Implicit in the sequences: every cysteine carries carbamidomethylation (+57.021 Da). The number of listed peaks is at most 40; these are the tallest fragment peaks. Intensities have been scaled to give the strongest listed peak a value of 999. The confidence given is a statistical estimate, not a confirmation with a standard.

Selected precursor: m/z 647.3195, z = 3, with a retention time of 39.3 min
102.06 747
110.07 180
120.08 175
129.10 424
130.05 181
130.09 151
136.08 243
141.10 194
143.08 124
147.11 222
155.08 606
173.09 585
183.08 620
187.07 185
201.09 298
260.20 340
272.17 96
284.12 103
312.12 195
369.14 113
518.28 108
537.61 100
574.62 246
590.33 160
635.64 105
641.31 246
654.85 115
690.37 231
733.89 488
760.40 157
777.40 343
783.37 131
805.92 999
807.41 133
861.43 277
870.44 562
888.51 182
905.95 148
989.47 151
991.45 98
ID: EAEGSSAEYKKEIEELK
Confidence: confident
PTMs: none | Formula: C83H134N20O33 | Monoisotopic mass: 1938.9422 Da | Intensity explained: 77% | Protein: Nuclear autoantigenic sperm protein (NASP, P49321) | Location: 627-643 | Taxon: Homo sapiens | Neutral mass: 1938.937 Da
Matched peaks:
- y(1), 147.11
- y(2), 260.20
- y(4), 518.28
- y(6), 760.40
- y(7), 888.51
- y(9)(2+), 590.33
- y(10)(2+), 654.85
- y(11)(2+), 690.37
- y(12)(2+), 733.89
- y(13)(2+), 777.40
- y(14)(2+), 805.92
- y(14)(3+), 537.61
- y(15)(2+), 870.44
- y(16)(2+), 905.95
- b(2), 201.09
- y(1)-H2O, 129.10
- y(1)-NH3, 130.09
- y(15)-H2O(2+), 861.43
- b(2)-H2O, 183.08
- b(3)-H2O, 312.12
- b(4)-H2O, 369.14
- a(1), 102.06
- a(2), 173.09
- p-H2O(3+), 641.31
- int EG, 187.07
- immonium Y, 136.08

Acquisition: Species of origin: Homo sapiens. Experimental condition: extract: whole proteome; method: triplex SILAC (light/medium/heavy), basic reversed-phase fractionation, Q Exactive; silac mix: light lenalidomide 1 uM, medium lenalidomide 10 uM, heavy DMSO; fraction: 07. Proteolysis: trypsin. Peptide fragmentation: HCD.